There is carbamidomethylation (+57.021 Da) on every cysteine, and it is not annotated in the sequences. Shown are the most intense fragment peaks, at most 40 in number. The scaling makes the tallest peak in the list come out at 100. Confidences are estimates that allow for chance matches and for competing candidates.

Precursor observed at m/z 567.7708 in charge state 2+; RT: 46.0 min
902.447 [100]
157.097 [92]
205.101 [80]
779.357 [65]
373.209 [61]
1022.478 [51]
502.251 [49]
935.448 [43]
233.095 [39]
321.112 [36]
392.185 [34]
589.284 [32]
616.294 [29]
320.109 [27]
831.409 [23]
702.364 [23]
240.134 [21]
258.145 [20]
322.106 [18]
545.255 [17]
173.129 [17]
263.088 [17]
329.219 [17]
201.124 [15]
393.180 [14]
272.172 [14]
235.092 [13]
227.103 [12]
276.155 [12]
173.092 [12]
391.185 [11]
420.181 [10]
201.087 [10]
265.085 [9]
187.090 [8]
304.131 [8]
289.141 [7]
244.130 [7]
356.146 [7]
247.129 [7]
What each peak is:
y2 276.16
y4 502.25
y5 589.28
y6 702.36
y7 831.41
y8 902.45
b2 233.10
b3 304.13
y2-H2O 258.15
a2 205.10
PEE internal 356.15
Leading candidate: TMAELSPEEK
ID confidence: 99%
Next best: none found
Modified residues: none
Calculated mass: 1133.5274 Da
Precursor error: -0.3 ppm
Matched intensity: 36%
Bonds covered: 6 of 9
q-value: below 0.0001
Protein match: dITP/XTP pyrophosphatase (aq_202, O66580)
Measured neutral mass: 1133.527 Da

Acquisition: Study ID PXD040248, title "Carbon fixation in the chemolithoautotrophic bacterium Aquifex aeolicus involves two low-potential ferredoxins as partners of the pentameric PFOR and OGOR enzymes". Origin (species): Aquifex aeolicus. Sample conditions: strain: VF5; material: cells; medium: SME mineral medium with thiosulfate under H2/CO2; time: late exponential phase; extract: total protein extract (5% SDS), S-Trap digestion. Enzymatic digestion was performed using trypsin. Acquisition: HCD on Q Exactive.